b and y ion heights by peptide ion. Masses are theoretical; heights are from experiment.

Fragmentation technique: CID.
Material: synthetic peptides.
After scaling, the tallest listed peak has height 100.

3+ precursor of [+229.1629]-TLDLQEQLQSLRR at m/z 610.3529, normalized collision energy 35
175.119 4 y1
331.218 6 b1
386.743 3 y6++
444.304 6 y3
450.772 24 y7++
515.294 9 y8++
531.336 4 y4
559.329 100 b3
579.323 3 y9++
635.865 88 y10++
659.395 3 y5
672.413 26 b4
693.378 7 y11++
749.919 11 y12++
772.479 4 y6
800.472 38 b5
827.970 66 b12++
900.537 2 y7
929.514 19 b6
1057.573 9 b7
1170.657 3 b8

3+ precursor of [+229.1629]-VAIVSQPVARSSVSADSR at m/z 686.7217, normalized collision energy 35
262.151 32 y2
329.239 3 b1
400.276 3 b2
513.360 5 b3
612.428 4 b4
616.323 1 y12++
625.893 3 b10++
634.315 1 y6
669.409 2 b11++
680.352 2 y13++
699.460 2 b5
712.925 1 b12++
723.868 1 y14++
762.459 3 b13++
773.403 2 y15++
805.975 2 b14++
808.380 2 y8
827.519 4 b6
829.945 1 y16++
841.494 1 b15++
865.463 5 y17++
899.007 100 b16++
942.523 2 b17++

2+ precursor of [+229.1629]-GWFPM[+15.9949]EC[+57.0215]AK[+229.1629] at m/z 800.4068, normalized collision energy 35
287.192 12 b1
376.276 21 y1
442.214 4 y5++
447.313 10 y2
473.271 45 b2
490.741 6 y6++
564.275 1 y7++
607.344 21 y3
620.339 100 b3
717.392 4 b4
736.386 11 y4
864.428 1 b5
883.422 3 y5
980.474 70 y6
993.470 11 b6
1127.543 16 y7
1153.501 4 b7
1224.538 11 b8
1313.622 5 y8

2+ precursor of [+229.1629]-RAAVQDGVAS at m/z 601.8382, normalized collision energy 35
378.240 5 b5++
386.271 2 b1
435.753 100 b6++
464.264 29 b7++
513.798 53 b8++
528.346 2 b3
549.317 56 b9++
627.414 3 b4
755.473 2 b5
870.500 2 b6
927.521 6 b7
1026.589 5 b8

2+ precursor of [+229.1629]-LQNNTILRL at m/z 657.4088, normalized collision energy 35
288.203 11 y2
343.254 50 b1
401.287 46 y3
471.313 35 b2
514.371 13 y4
585.356 23 b3
591.861 100 b8++
615.419 13 y5
699.399 28 b4
729.462 17 y6
800.446 71 b5
843.505 40 y7
913.530 99 b6
971.563 93 y8
1026.615 55 b7

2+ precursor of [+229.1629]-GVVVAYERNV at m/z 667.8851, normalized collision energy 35
287.192 9 b1
386.260 17 b2
388.230 17 y3
485.328 29 b3
517.273 3 y4
524.793 3 y9++
552.324 34 b8++
584.397 46 b4
609.346 100 b9++
655.434 31 b5
680.336 6 y5
751.373 31 y6
818.497 20 b6
850.442 31 y7
947.540 29 b7
949.510 29 y8
1048.579 9 y9
1103.641 6 b8

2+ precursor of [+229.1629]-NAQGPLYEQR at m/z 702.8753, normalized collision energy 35
303.178 54 y2
344.213 26 b1
354.687 3 y5++
415.250 24 b2
432.220 10 y3
543.309 49 b3
595.283 9 y4
600.330 28 b4
697.383 1 b5
708.367 2 y5
805.420 19 y6
810.467 46 b6
862.442 49 y7
973.530 50 b7
990.500 21 y8
1061.537 31 y9
1102.573 100 b8
1230.632 20 b9

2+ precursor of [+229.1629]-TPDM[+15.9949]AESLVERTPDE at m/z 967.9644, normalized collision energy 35
331.218 19 b1
360.140 4 y3
461.188 3 y4
543.298 58 b3
617.289 17 y5
690.333 2 b4
737.874 16 b11++
746.332 8 y6
761.370 3 b5
788.398 13 b12++
802.859 7 y14++
836.924 2 b13++
845.400 6 y7
890.413 15 b6
894.438 100 b14++
958.484 18 y8
977.445 1 b7
1045.516 21 y9
1090.529 4 b8
1174.559 3 y10
1189.597 7 b9
1245.596 9 y11
1318.640 14 b10
1392.631 42 y12
1507.658 1 y13
1604.711 36 y14

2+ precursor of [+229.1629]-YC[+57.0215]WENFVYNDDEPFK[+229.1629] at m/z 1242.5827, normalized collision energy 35
376.276 12 y1
393.234 6 b1
523.344 7 y2
553.264 14 b2
620.397 100 y3
739.344 15 b3
749.440 74 y4
864.466 59 y5
868.386 37 b4
979.493 16 y6
982.429 39 b5
1093.536 31 y7
1129.497 62 b6
1228.566 36 b7
1256.600 37 y8
1355.668 28 y9
1391.629 30 b8
1502.736 16 y10
1505.672 14 b9
1616.779 22 y11
1620.699 53 b10
1735.726 83 b11
1745.822 8 y12
1864.769 43 b12
1931.901 7 y13

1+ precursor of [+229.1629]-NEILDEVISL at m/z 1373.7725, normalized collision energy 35
473.256 9 b2
586.340 12 b3
699.424 13 b4
814.451 62 b5
943.493 59 b6
1042.562 100 b7
1155.646 100 b8
1242.678 32 b9